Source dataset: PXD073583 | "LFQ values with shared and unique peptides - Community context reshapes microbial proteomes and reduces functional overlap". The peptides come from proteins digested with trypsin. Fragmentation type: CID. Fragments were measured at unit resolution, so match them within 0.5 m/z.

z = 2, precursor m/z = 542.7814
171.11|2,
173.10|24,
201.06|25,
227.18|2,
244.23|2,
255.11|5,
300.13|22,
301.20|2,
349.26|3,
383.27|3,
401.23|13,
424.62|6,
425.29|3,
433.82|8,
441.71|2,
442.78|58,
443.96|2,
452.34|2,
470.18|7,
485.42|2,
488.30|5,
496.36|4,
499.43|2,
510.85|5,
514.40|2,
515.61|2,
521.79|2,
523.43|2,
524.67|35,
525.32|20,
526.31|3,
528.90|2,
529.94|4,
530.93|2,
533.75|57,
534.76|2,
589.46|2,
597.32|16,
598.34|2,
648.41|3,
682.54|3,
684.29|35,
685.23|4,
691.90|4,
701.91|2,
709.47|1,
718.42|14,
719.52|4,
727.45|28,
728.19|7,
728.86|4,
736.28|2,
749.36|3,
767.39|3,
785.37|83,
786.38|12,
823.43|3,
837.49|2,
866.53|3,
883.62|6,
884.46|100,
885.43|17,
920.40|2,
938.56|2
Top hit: SIVTSTM(ox)TTK, firm
Chemical formula: C44H81N11O18S; Precursor mass error: +0.1 ppm; Matched intensity: 74%; Protein's organism: Butyrivibrio fibrisolvens; Measured neutral mass: 1083.548 Da; Residues the ladder does not order: S1-I2
Fragment matches: {"349.26": "y_3+", "496.36": "y_4+", "597.32": "y_5+", "684.29": "y_6+", "785.37": "y_7+", "884.46": "y_8+", "442.78": "y_8++", "201.06": "b_2+", "300.13": "b_3+", "401.23": "b_4+", "488.30": "b_5+", "938.56": "b_9+", "767.39": "y_7-H2O+", "433.82": "y_8-H2O++", "383.27": "b_4-H2O+", "470.18": "b_5-H2O+", "718.42": "b_7-H2O+", "173.10": "a_2+", "533.75": "precursor-H2O++", "598.34": "y_5+ 13C", "685.23": "y_6+ 13C", "719.52": "b_7-H2O+ 13C", "786.38": "y_7+ 13C", "885.43": "y_8+ 13C"}